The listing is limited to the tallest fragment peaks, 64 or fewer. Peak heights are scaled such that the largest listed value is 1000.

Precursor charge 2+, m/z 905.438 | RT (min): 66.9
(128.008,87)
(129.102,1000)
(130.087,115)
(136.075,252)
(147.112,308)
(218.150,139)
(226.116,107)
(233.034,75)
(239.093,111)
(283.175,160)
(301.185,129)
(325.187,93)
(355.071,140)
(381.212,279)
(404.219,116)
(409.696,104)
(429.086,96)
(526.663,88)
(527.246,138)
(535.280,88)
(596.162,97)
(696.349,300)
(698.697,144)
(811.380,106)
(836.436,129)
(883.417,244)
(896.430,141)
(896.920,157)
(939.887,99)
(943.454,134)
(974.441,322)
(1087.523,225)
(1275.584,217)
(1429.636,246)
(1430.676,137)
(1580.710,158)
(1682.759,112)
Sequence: KTTGFGMIYDSLDYAK, confident, 99%
Molecular formula: C82H124N18O26S
Theoretical neutral mass: 1808.8655 Da
Backbone bonds with an ion: 9 of 15
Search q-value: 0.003
Measured neutral mass: 1808.861 Da
Cleavage: one end was not made by the enzyme
Stretches of unproven order: K1-T2, T3-F5, G6-M7, S11-D13
Peak assignments:
(128.008,87) unknown
(129.102,1000) y1-H2O
(130.087,115) y1-NH3
(136.075,252) imm. Y
(147.112,308) y1
(218.150,139) y2
(226.116,107) unknown
(233.034,75) unknown
(239.093,111) unknown
(283.175,160) unknown
(301.185,129) unknown
(325.187,93) unknown
(355.071,140) unknown
(381.212,279) y3
(404.219,116) unknown
(409.696,104) unknown
(429.086,96) unknown
(526.663,88) unknown
(527.246,138) unknown
(535.280,88) b5
(596.162,97) unknown
(696.349,300) y6
(698.697,144) unknown
(811.380,106) y7
(836.436,129) b8
(883.417,244) unknown
(896.430,141) prec-H2O++
(896.920,157) prec-NH3++
(939.887,99) unknown
(943.454,134) unknown
(974.441,322) y8
(1087.523,225) y9
(1275.584,217) y11
(1429.636,246) unknown
(1430.676,137) unknown
(1580.710,158) y14
(1682.759,112) unknown

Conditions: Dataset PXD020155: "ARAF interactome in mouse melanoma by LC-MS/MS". In terms of species, the sample is from Mus musculus. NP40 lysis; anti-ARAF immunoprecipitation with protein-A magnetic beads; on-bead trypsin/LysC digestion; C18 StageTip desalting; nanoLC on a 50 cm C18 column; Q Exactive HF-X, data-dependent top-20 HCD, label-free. The sample: strain: NRAS-mutated mouse melanoma cells; material: cultured melanoma cells; medium: HAM F-12 with 10% fetal bovine serum; extract: anti-ARAF immunoprecipitation, on-bead tryptic digest. The protein sample was treated with trypsin for digestion. Fragmentation: HCD; instrument: Q Exactive HF-X.